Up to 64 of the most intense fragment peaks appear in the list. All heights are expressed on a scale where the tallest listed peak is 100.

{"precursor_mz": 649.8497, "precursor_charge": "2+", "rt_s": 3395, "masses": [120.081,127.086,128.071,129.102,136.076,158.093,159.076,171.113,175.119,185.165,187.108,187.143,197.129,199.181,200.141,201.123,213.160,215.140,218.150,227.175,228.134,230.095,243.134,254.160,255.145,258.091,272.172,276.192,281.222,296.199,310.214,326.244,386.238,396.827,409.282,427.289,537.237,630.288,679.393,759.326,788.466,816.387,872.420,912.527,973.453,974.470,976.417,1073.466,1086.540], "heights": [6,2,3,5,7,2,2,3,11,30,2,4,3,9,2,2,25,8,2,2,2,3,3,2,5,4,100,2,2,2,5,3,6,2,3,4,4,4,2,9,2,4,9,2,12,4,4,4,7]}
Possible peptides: {"VLLTLEENDPR": "high"}
Calculated mass: 1297.6878 Da
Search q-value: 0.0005
Protein match: 40S ribosomal protein S9 (PTSG_03714, F2U6D5)
Identified fragments:
y1-NH3 158.093
y1 175.119
a2 185.165
LT-CO internal 187.143
LT-H2O internal 197.129
LL-CO internal 199.181
b2 213.160
LT internal 215.140
LL internal 227.175
LE internal 243.134
y2-H2O 254.160
y2-NH3 255.145
y2 272.172
b3 326.244
b4-H2O 409.282
b4 427.289
y5 630.288
y6 759.326
y7 872.420
y8 973.453
y9 1086.540

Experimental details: Proteins were cut into peptides with trypsin.